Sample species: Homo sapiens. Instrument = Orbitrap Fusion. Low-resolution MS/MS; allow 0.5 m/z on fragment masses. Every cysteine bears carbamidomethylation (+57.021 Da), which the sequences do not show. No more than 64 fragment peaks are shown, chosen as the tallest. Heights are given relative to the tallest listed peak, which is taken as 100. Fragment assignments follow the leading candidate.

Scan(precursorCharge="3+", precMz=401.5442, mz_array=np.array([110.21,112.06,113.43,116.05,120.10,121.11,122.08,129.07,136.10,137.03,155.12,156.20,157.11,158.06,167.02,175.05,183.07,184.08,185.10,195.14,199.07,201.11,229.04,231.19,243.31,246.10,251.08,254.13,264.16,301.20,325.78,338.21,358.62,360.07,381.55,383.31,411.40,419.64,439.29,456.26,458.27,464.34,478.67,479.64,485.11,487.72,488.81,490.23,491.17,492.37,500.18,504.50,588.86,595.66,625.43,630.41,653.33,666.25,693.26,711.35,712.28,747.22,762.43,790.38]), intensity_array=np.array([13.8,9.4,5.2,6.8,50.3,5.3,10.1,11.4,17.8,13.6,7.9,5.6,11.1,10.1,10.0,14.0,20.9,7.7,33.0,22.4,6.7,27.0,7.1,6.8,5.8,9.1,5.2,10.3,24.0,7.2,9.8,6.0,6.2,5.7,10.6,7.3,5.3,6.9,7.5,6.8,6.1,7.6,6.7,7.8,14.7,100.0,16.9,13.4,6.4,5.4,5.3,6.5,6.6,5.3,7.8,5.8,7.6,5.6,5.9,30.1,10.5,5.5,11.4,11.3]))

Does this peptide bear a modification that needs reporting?
Yep: a heavy SILAC label on R4 and a heavy SILAC label on R9.

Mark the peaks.
487.72: y7 2+
185.10: y1
711.35: y5
201.11: a2
136.10: imm. Y
485.11: y3
110.21: imm. H
712.28: y5 M+1
167.02: y1-H2O
325.78: y7 3+
439.29: y6 2+
229.04: b2

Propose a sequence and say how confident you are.
LDPR(+10.01)PEYHR(+10.01) (firm, 98%)

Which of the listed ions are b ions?
b2.

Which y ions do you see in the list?
y1, y3, y5, y6 and y7.